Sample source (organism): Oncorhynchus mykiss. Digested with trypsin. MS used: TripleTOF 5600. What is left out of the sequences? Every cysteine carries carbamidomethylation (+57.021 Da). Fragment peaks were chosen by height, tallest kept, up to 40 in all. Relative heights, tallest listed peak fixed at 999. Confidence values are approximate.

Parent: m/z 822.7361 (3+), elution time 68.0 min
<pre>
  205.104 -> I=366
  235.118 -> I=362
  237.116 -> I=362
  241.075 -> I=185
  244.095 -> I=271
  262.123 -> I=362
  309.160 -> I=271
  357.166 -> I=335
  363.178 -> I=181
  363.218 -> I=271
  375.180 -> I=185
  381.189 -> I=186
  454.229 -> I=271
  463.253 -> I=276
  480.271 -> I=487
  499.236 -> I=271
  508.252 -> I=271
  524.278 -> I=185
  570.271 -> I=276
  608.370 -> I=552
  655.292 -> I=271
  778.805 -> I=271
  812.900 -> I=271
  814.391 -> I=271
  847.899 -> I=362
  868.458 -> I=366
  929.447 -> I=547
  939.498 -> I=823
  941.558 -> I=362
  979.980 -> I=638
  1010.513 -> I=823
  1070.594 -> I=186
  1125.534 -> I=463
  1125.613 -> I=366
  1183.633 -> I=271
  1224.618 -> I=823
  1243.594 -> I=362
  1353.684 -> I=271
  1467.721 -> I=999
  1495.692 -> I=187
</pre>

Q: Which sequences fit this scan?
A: {"GFGFVTYAGVNEVDAAMEARPHK": 0.99}

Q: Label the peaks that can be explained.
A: 244.095 [internal NE], 262.123 [b3], 363.218 [y3-H2O], 508.252 [b5], 608.370 [y5], 868.458 [y7], 929.447 [y17²⁺], 939.498 [y8], 979.980 [y18²⁺], 1010.513 [y9], 1125.534 [y10], 1224.618 [y11], 1353.684 [y12], 1467.721 [y13]